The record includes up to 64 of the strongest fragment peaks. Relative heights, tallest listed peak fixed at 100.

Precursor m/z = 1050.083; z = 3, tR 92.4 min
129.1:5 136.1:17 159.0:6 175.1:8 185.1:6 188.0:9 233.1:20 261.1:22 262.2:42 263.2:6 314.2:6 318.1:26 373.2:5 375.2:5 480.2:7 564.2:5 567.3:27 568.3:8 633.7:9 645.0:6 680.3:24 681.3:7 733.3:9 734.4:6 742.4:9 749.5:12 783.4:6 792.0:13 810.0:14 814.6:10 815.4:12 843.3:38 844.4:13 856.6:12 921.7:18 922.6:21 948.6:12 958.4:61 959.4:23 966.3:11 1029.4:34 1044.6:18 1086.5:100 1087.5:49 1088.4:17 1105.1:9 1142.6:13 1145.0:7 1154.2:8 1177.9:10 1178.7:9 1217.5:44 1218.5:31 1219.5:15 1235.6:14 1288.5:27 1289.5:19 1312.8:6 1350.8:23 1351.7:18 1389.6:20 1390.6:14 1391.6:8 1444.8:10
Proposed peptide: MEGMDDDAEDRMSYLTAMGADYLSCDSR (prob. 99%)
Modifications: none
Matched intensity: 72%
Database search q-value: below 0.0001
From protein: Tight junction protein 2 (Tjp2, Q9Z0U1)
Protein positions: 872-899
Peak labels: y1 = 175.1, y2 = 262.2, y4 = 480.2, y5 = 567.3, y6 = 680.3, y7 = 843.3, y8 = 958.4, y9 = 1029.4, y10 = 1086.5, y11 = 1217.5, y12 = 1288.5, y12²⁺ = 645.0, y13 = 1389.6, y20²⁺ = 1142.6, y21²⁺ = 1177.9, y22²⁺ = 1235.6, y24²⁺ = 1350.8, y26²⁺ = 1444.8, b2 = 261.1, b3 = 318.1, b5 = 564.2, b11²⁺ = 633.7, b13²⁺ = 742.4, a2 = 233.1, b17²⁺ or a9 = 966.3, immonium Y = 136.1, y5 13C = 568.3, y6 13C = 681.3, y7 13C = 844.4, y8 13C = 959.4, y10 13C = 1087.5, y11 13C = 1218.5, y12 13C = 1289.5, y13 13C = 1390.6

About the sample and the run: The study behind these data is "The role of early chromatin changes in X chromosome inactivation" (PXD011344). Source organism: Mus musculus. Recorded for this sample: strain: TX1072 female embryonic stem cell line or derived clone; material: embryonic stem cell nuclear extract; extract: anti-FLAG immunoprecipitation, on-bead digest. The proteins underwent trypsin digestion. Instrument: Orbitrap Fusion, HCD. The fragment scans are low resolution (about ±0.5 m/z).